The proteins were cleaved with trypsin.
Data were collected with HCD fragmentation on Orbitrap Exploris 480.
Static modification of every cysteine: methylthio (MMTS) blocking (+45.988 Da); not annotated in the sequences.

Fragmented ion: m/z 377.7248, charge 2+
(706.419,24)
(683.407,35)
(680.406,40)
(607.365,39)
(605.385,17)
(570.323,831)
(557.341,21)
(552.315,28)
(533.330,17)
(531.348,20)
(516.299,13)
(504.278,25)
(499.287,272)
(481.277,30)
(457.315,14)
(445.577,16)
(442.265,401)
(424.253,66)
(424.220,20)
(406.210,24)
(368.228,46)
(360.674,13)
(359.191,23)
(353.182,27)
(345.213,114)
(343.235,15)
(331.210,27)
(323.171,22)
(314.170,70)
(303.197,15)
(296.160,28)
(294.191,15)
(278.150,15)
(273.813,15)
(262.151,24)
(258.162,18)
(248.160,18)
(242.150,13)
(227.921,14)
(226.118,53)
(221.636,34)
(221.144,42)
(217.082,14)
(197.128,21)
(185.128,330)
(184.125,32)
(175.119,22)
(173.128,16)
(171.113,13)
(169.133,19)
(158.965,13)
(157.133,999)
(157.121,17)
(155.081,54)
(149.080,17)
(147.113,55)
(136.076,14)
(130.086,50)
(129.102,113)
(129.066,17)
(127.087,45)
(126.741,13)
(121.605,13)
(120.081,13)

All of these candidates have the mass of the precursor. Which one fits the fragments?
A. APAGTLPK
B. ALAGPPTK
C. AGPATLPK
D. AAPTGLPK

Answer: B
b and y ions matched in the spectrum: 3 for A, 9 for B, 4 for C and 3 for D.

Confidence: secure
Interpreted peaks: {"127.087": "GP-28 internal", "129.066": "AG internal", "129.102": "y1-18", "130.086": "y1-17", "147.113": "y1", "155.081": "GP internal", "157.133": "a2", "185.128": "b2", "221.636": "y4(2+)", "226.118": "AGP internal", "242.150": "LAG internal", "248.160": "y2", "278.150": "PPT-18 internal", "296.160": "PPT internal", "323.171": "AGPP internal", "345.213": "y3", "353.182": "GPPT internal", "424.253": "y4-18", "442.265": "y4", "481.277": "y5-18", "499.287": "y5", "552.315": "y6-18", "570.323": "y6", "683.407": "y7"}